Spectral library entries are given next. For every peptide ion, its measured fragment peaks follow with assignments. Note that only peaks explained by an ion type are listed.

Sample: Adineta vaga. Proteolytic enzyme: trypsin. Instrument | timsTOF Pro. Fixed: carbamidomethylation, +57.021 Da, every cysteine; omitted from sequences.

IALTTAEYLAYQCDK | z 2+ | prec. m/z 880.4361
mz 784.328 intensity 100 <y6+>
mz 897.413 intensity 73 <y7+>
mz 713.294 intensity 69 <y5+>
mz 871.930 intensity 48 <parent-NH3++>
mz 1189.521 intensity 47 <y9+>
mz 1261.557 intensity 40 <y10+ 13C>
mz 1260.555 intensity 40 <y10+>
mz 1060.477 intensity 39 <y8+>
mz 1361.605 intensity 28 <y11+>
mz 550.230 intensity 25 <y4+>
mz 399.259 intensity 24 <b4+>
mz 422.170 intensity 22 <y3+>
mz 863.448 intensity 20 <b8+>
mz 1463.661 intensity 18 <y12+ 13C>
mz 700.393 intensity 17 <b7+>
mz 1462.648 intensity 15 <y12+>
mz 482.297 intensity 15 <b5-H2O+>
mz 553.338 intensity 15 <b6-H2O+>
mz 500.309 intensity 11 <b5+>
mz 532.221 intensity 11 <y4-H2O+>
mz 871.424 intensity 9 <parent-H2O++>
mz 672.298 intensity 9 <y11-H2O++>
mz 298.216 intensity 9 <b3+>
mz 533.204 intensity 9 <y4-NH3+>
mz 286.177 intensity 8 <ALT internal>
mz 976.529 intensity 8 <b9+>
mz 404.161 intensity 7 <y3-H2O+>
mz 845.443 intensity 7 <b8-H2O+>
mz 630.777 intensity 7 <y10++>
mz 571.348 intensity 6 <b6+>
How sure: confident